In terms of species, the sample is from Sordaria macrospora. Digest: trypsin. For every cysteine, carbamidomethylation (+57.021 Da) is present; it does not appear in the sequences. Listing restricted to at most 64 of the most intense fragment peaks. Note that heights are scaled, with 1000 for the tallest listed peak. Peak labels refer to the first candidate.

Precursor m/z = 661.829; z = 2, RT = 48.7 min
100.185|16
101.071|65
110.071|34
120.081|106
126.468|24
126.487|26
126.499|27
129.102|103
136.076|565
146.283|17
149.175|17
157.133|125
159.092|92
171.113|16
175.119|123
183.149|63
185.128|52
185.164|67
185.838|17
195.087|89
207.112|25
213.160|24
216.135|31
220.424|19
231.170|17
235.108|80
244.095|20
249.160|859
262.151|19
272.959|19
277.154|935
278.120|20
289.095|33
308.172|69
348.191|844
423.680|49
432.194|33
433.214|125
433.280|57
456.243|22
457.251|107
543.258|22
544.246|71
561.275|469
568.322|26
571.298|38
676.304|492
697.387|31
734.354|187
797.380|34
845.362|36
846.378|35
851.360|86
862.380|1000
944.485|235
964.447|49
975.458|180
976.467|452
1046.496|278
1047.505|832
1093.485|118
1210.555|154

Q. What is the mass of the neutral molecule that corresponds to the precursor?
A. Mass (neutral) 1321.643 Da, computed as (m/z − 1.00728) × 2.

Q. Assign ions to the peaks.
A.
mz,ion
175.119,y1 +R
262.151,y2 +S
433.214,y4 +GN
561.275,y5 +Q
676.304,y6 +D
862.380,y7 +W
975.458,y8 +I
1046.496,y9 +A
277.154,b2 +IY
348.191,b3 +A
543.258,y5-H2O
544.246,y5-NH3
249.160,a2
157.133,internal AI-CO
185.128,internal AI
207.112,internal YA-CO
235.108,internal YA
244.095,internal DQ
101.071,imm. Q
136.076,imm. Y
159.092,imm. W

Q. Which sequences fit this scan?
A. IYAIWDQGNSR (0.99)

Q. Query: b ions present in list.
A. b2 and b3.